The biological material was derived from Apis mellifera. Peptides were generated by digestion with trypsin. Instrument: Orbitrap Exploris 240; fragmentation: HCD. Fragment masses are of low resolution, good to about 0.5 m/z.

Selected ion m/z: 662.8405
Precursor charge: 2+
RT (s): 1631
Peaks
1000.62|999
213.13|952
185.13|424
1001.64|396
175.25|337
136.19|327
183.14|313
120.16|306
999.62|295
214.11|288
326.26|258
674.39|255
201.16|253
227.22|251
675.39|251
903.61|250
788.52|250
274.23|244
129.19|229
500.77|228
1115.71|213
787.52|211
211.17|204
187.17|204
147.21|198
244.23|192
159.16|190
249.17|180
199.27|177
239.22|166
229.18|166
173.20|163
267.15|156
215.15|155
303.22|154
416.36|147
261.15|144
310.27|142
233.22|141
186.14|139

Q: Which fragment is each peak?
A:
m/z 175.25: y1
m/z 183.14: a2
m/z 211.17: b2
m/z 303.22: y2
m/z 326.26: b3
m/z 416.36: y3
m/z 674.39: y5
m/z 787.52: y6
m/z 999.62: y8

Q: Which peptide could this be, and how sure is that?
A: LPDPDIEEIQR (99%)

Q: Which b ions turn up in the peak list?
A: b2 and b3.

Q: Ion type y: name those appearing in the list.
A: y1, y2, y3, y5, y6 and y8.

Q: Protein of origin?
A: U1 small nuclear ribonucleoprotein 70 kDa (551391, A0A7M7GLB6), residues 298 to 308.